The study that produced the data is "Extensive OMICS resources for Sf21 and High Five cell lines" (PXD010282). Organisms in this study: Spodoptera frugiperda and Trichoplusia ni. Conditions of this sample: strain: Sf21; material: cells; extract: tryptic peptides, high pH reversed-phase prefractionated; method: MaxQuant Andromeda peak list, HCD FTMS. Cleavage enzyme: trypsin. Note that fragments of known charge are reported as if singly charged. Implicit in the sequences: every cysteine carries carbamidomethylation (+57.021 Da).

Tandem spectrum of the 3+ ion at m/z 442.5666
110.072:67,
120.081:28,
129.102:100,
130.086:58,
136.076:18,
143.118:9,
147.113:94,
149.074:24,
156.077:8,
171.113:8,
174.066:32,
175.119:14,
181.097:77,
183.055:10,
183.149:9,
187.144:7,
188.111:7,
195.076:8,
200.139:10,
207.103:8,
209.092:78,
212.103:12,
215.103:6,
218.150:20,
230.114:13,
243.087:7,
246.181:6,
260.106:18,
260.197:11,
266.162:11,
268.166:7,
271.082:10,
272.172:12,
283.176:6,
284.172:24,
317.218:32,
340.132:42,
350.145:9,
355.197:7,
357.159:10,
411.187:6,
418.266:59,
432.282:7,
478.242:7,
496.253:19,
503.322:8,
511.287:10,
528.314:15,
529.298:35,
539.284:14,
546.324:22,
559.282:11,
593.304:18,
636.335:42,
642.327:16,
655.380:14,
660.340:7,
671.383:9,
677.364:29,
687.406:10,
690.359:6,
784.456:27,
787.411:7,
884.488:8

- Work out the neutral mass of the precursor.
  1324.678 Da, i.e. (m/z − 1.00728) × 3.

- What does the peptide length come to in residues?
  Residues: 12.

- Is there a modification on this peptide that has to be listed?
  Yes, it bears cyclisation to pyroglutamate on the N-terminus.

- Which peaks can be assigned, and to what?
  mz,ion
110.072,immonium H
129.102,y1-18
130.086,y1-17
147.113,y1
266.162,y2-18
284.172,y2
350.145,internal PDH
411.187,b4
478.242,y4-18
496.253,y4
511.287,a5
539.284,b5
593.304,y5
636.335,b6
690.359,y6
787.411,y7

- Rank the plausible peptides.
  [Gln->pyro-Glu]-QDLAKPPPPDHK (99%)

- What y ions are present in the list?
  y1, y2, y4, y5, y6 and y7.

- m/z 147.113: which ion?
  The signal at m/z 147.113 is annotated y1: the last residue (K), charge 1+.

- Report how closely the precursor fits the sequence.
  Calc. m/z 442.5665, error +0.3 ppm.